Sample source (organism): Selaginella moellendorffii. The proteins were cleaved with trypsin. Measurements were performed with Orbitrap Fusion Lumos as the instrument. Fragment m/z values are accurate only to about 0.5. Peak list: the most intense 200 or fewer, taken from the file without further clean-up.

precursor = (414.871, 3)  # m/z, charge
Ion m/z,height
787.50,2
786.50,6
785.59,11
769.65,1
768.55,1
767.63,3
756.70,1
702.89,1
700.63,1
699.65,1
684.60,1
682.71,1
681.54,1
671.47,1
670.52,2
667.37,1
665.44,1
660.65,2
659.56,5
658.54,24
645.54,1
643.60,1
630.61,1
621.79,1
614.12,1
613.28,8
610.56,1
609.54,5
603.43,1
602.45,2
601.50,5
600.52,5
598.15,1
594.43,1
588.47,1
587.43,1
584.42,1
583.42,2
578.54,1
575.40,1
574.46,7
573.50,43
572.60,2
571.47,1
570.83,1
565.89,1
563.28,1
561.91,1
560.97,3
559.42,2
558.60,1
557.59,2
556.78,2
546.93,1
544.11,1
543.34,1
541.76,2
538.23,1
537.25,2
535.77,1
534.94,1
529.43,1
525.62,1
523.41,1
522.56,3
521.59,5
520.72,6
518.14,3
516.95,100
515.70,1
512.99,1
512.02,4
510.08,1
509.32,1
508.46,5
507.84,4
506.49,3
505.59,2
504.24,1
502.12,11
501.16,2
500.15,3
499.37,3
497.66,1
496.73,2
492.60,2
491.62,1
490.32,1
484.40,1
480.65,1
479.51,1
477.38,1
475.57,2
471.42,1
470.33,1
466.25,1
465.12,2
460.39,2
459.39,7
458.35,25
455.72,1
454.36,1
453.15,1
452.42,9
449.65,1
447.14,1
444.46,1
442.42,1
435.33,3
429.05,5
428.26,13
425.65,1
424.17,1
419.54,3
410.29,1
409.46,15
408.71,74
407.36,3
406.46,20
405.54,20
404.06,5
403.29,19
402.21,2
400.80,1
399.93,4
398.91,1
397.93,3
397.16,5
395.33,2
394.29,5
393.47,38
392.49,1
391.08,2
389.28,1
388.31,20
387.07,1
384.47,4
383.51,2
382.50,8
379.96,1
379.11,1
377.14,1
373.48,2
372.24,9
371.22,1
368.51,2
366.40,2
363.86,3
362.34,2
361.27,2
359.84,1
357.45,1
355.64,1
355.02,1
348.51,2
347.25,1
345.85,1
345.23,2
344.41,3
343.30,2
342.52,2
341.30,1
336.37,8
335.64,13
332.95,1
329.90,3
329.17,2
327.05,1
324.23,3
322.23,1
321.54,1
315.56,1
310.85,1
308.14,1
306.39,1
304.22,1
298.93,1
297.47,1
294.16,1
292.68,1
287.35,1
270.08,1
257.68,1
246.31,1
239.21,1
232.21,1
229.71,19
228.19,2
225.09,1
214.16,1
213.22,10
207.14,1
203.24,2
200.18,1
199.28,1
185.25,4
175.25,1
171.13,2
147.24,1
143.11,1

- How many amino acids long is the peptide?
  11 residues.

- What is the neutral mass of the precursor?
  Mass (neutral) 1241.591 Da, computed as (m/z − 1.00728) × 3.

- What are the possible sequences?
  SDKLEPDPEGR [high]

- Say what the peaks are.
  203.24 [b2], 229.71 [y4++], 335.64 [y6++ or b6++], 361.27 [y3], 393.47 [b7++], 458.35 [y4], 459.39 [y4 isotope], 573.50 [y5 or b5], 785.59 [b7], 786.50 [b7 isotope]

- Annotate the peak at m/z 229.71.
  Ion y4++ is the peak at m/z 229.71: the last 4 residues (PEGR), charge 2+.

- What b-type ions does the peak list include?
  b2 and b7.

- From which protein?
  Plant heme peroxidase family profile domain-containing protein (SELMODRAFT_126894, D8SX61), residues 160 to 170.

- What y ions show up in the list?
  y3 and y4.